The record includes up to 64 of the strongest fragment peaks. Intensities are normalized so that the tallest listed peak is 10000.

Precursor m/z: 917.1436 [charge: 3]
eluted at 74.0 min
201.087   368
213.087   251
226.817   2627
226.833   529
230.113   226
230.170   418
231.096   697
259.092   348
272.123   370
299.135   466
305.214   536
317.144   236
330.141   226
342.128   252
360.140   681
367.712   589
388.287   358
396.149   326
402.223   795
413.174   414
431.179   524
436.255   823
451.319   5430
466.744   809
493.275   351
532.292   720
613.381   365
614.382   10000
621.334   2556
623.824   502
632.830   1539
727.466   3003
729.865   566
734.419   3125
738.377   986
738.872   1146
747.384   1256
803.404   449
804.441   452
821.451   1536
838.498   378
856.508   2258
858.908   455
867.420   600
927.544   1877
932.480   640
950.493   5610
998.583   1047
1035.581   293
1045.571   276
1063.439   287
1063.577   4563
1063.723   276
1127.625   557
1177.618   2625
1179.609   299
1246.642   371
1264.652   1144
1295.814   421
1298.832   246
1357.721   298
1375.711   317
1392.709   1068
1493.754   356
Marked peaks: 451.319 (y1+ +K[TMTpro]), 614.382 (y2+ +Y), 727.466 (y3+ +I), 856.508 (y4+ +E), 927.544 (y5+ +A), 998.583 (y6+ +A), 1127.625 (y7+ +E), 1357.721 (y9+ +TE), 436.255 (b1+ +[TMTpro]-M), 493.275 (b2+ +G), 621.334 (b3+ +Q), 734.419 (b4+ +I), 821.451 (b5+ +S), 950.493 (b6+ +E), 1063.577 (b7+ +I), 1177.618 (b8+ +N), 1264.652 (b9+ +S), 1392.709 (b10+ +Q), 1493.754 (b11+ +T), 838.498 (y4-H2O+), 932.480 (b6-H2O+), 1045.571 (b7-H2O+), 1246.642 (b9-H2O+), 1035.581 (a7+), 201.087 (internal EA), 213.087 (internal TE-H2O), 230.113 (internal QT), 231.096 (internal TE), 259.092 (internal EE), 272.123 (internal EAA), 299.135 (internal SQT-H2O), 317.144 (internal SQT), 330.141 (internal NSQ), 342.128 (internal TEE-H2O), 360.140 (internal TEE), 431.179 (internal TEEA), 305.214 (whole tag)
Matches:
* [TMTpro]-MGQISEINSQTEEAAEIYK[TMTpro] [high, 99%]
Modifications: a TMTpro tag on the N-terminus and a TMTpro tag on K19 | Monoisotopic mass: 2748.4137 Da | Matched intensity: 76% | Bonds covered: 18 of 18 | Protein's organism: Bdellovibrio bacteriovorus

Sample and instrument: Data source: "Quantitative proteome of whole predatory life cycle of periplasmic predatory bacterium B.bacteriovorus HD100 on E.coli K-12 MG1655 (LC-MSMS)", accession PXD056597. The sample analysed here came from Bdellovibrio bacteriovorus HD100. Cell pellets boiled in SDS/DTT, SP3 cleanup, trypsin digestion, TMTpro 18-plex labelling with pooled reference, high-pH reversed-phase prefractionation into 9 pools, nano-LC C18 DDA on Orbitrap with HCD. Conditions of this sample: strain: HD100 and K-12 MG1655; material: cell pellet; genotype: wild type; medium: Ca/HEPES buffer. Digestion was done with trypsin. Instrument | Orbitrap Fusion Lumos.